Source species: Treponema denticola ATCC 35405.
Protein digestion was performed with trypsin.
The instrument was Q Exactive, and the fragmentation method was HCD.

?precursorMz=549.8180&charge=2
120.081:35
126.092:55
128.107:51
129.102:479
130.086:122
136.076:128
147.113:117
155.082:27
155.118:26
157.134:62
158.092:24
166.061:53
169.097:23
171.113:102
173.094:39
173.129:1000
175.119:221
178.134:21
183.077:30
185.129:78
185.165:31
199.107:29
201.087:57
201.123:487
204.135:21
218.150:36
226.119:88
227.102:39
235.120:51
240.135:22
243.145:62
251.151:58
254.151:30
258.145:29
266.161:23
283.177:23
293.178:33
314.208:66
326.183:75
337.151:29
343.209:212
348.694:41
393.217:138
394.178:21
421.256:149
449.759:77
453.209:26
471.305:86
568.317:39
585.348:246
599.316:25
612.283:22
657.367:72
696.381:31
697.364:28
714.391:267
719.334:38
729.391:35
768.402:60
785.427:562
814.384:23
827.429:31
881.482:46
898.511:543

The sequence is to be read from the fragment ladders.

Given a precursor m/z of 549.8180 and a charge of 2+, the neutral mass equals 1097.621 Da.

y series, C-terminal residue first, counted from water plus a proton (19.018):
y1 175.119: +156.101 = R
y3 343.209: +168.090 = a gap, perhaps A + P
y4 471.305: +128.096 = K
y5 585.348: +114.043 = N
y6 714.391: +129.043 = E
y7 785.427: +71.036 = A
y8 898.511: +113.084 = L/I
Step from the last y ion to MH+: 200.12 = a gap, perhaps L/I + S, or T + V

b series read N-terminus first; origin at a proton (1.007):
b2 201.123: +200.116 = a gap, perhaps L/I + S, or T + V
b3 314.208: +113.085 = L/I

These singly charged ions give only part of the sequence: {200.116}LAENK{168.090}R. Any L could be I.

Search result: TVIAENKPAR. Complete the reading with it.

200.116: TV, 200.116 by calculation
168.090: PA, 168.090 by calculation
Whole peptide: calculated 1097.619 Da, measured 1097.621.

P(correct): 0.99
Annotation:
173.13,a2
785.43,y7
898.51,y8
201.12,b2
714.39,y6
585.35,y5
175.12,y1
343.21,y3
393.22,y7++
471.31,y4
185.13,internal-IA
449.76,y8++
326.18,y3-NH3
314.21,b3
157.13,internal-IA-CO
243.15,internal-NK
768.40,y7-NH3
201.09,internal-AE
881.48,y8-NH3
348.69,y6-H2O++
173.09,internal-AE-CO
568.32,y5-NH3
293.18,y5++
696.38,y6-H2O
183.08,internal-AE-H2O
697.36,y6-NH3
158.09,y1-NH3
169.10,internal-PA